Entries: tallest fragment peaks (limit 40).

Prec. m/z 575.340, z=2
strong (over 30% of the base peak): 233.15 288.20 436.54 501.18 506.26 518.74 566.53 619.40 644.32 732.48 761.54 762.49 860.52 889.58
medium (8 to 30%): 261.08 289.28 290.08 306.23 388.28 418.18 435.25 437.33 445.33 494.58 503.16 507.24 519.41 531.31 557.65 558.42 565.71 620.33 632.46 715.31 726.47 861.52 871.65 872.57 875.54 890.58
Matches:
1. LFQEMILKK, confident, 99%
Modifications: none
Intensity explained: 40%
From protein: PROP1-like PPR domain-containing protein (TB927.1.2990, Q4GYS4)
Protein positions: 555-563
Observed mass: 1148.665 Da
Order taken from the database: M5-I6
Identified fragments:
233.15: a2
261.08: b2
388.28: y3
445.33: y7^2
518.74: y8^2
566.53: parent-H2O^2
632.46: y5
761.54: y6
872.57: y7-NH3
875.54: b7
889.58: y7
890.58: y7 13C

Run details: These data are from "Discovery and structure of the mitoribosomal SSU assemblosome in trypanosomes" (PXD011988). The sample derives from Trypanosoma brucei brucei TREU927. Experimental condition: strain: TREU927; material: affinity-purified mitoribosomal small subunit assembly intermediate. Proteolytic enzyme: trypsin. Which instrument? LTQ Orbitrap Elite. Fragment masses are of low resolution, good to about 0.5 m/z.